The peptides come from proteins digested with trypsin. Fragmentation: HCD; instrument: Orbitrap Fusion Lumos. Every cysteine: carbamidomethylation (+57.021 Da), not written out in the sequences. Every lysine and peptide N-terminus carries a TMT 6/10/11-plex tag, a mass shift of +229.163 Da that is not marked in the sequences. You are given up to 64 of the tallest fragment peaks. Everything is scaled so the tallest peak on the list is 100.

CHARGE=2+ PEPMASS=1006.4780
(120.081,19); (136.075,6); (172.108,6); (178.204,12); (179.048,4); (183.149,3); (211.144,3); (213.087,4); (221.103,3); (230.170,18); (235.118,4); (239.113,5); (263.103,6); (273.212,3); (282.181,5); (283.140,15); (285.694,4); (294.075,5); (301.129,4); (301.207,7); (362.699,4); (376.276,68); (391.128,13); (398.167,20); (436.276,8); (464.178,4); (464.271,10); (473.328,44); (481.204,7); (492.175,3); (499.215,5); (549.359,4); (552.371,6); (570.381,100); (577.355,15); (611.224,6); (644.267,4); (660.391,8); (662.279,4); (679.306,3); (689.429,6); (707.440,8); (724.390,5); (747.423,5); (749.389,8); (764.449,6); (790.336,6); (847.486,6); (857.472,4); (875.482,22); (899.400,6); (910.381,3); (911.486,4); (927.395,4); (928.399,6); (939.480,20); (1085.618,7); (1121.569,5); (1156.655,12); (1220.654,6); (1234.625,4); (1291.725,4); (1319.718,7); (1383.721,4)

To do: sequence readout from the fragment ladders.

The neutral mass is 2010.941 Da for the 2+ precursor at m/z 1006.4780.

y series read C-terminus first; origin at water plus a proton (19.018):
y1 179.048: +160.030 = C(+57.02)
y2 294.075: +115.027 = D
y3 391.128: +97.053 = P
y4 492.175: +101.047 = T
Gap from the last y ion to MH+: 1519.77 = residues left unassigned

b series read N-terminus first; origin at a proton (1.007):
b1 301.207: +300.200 = A with the terminal +229.16
b2 464.271: +163.064 = Y
b3 577.355: +113.084 = L/I
b4 724.390: +147.035 = M(+15.99)
b6 939.480: +215.090 = a gap, perhaps N + T, or Q + S
b 1220.654: +281.174 = residues left unassigned
b 1383.721: +163.067 = Y

b 1383.721 plus y 492.175 differs from the neutral mass plus two protons by 137.06 = H

These steps get as far as AYLM[Oxidation]<215.090><281.174>YHTPDC, leaving the gaps open. Each L may be isoleucine.

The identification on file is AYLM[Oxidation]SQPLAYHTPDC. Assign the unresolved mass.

Gap 215.090 -> SQ (215.091)
Gap 281.174 -> PLA (281.174)
Whole peptide: calculated 2010.938 Da, measured 2010.941.

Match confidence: 99%
Fragment ions: 136.075 imm Y, 179.048 y1, 230.170 whole tag, 273.212 a1, 294.075 y2, 301.207 b1, 391.128 y3, 436.276 a2, 464.271 b2, 492.175 y4, 549.359 a3, 577.355 b3, 611.224 y5-H2O, 660.391 b4-CH4SO, 724.390 b4, 747.423 b5-CH4SO, 875.482 b6-CH4SO, 911.486 a6, 939.480 b6, 1085.618 b8-CH4SO, 1156.655 b9-CH4SO, 1220.654 b9, 1319.718 b10-CH4SO, 1383.721 b10